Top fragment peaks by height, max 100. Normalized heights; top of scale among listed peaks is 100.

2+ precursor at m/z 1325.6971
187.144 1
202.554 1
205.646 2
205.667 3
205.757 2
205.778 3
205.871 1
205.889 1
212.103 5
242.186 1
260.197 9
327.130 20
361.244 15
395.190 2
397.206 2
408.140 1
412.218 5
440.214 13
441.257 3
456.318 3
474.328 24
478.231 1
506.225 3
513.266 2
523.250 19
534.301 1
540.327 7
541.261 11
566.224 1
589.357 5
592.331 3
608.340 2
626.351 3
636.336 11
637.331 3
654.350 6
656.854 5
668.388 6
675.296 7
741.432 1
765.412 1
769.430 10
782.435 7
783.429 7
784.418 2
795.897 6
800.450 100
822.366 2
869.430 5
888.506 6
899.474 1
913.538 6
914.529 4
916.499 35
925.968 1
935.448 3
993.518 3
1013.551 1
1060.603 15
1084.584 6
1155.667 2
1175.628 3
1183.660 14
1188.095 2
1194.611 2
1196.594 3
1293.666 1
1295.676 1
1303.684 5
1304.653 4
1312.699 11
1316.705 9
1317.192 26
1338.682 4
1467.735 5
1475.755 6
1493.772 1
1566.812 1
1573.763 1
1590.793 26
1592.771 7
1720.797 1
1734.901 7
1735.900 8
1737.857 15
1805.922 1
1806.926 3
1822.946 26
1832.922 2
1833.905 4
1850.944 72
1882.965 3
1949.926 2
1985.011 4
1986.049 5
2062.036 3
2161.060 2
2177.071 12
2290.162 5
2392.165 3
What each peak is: -
Sequence: unassigned

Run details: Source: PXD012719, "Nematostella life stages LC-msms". organism=Nematostella vectensis. enzyme=trypsin. Instrument and fragmentation method: Q Exactive, HCD.